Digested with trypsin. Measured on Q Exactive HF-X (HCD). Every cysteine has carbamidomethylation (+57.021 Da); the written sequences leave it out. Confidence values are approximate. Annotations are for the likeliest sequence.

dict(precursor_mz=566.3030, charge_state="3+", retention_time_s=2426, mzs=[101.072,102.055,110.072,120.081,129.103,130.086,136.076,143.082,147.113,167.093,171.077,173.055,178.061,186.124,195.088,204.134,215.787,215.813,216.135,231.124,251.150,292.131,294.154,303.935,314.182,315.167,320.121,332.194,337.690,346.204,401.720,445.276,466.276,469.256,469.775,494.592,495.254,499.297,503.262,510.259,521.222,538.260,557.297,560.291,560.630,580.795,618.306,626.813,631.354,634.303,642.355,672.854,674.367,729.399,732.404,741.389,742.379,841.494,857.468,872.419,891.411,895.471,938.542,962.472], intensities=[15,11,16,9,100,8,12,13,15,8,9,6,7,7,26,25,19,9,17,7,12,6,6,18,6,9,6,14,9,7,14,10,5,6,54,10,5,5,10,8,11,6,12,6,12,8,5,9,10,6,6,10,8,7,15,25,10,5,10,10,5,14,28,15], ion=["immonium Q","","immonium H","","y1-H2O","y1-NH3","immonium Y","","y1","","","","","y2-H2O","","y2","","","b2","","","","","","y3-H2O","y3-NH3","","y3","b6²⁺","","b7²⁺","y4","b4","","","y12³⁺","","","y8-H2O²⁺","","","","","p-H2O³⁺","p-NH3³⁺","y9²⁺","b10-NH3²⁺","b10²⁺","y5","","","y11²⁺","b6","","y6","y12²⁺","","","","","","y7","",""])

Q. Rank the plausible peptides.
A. SKHLAHQYTWIQGK
Certainty: high